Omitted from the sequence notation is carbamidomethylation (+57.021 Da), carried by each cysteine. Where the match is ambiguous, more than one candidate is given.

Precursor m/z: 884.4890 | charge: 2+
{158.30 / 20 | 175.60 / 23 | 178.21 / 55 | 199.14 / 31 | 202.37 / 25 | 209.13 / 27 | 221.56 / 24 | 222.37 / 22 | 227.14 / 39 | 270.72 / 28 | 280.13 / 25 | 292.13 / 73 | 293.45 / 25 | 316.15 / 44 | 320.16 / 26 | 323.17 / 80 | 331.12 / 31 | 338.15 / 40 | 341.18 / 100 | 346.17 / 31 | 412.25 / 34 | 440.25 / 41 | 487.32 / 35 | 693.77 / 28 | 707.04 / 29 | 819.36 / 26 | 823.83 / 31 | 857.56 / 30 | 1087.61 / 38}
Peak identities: 199.14 (a2+), 209.13 (b2-H2O+), 227.14 (b2+), 323.17 (b3-H2O+), 341.18 (b3+), 412.25 (a4+), 440.25 (b4+), 487.32 (y4+)
Interpretation: [Delta:H(2)C(2)]-ISNVELDNELKNIIK
Chance of being right: 0.40
Alternatives: anything else - 0.60

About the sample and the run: In terms of species, the sample is from Flavobacterium johnsoniae UW101. Sample conditions: strain: UW101; material: soluble fraction; extract: SDS-PAGE gel bands, trypsin digest. Digestion protease: trypsin. Instrument used: Orbitrap Fusion Lumos.